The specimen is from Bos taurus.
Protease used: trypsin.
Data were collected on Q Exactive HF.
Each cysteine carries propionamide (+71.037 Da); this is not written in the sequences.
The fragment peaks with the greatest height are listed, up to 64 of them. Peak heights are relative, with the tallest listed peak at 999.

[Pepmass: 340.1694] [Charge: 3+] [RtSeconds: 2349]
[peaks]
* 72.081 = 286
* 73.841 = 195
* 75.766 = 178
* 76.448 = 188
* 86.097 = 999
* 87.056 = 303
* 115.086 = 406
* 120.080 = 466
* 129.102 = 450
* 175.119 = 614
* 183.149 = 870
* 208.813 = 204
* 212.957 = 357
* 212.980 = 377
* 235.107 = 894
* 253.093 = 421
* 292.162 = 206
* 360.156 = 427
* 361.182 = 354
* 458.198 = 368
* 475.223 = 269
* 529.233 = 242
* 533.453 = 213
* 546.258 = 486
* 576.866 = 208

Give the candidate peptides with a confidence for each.
DFPIANGER (near certain, 99%)

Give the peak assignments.
86.10 → imm. L/I
87.06 → imm. N
120.08 → imm. F
175.12 → y1
235.11 → a2
360.16 → b3
361.18 → y3
458.20 → y4-NH3
475.22 → y4
529.23 → y5-NH3
546.26 → y5

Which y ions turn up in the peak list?
y1, y3, y4 and y5.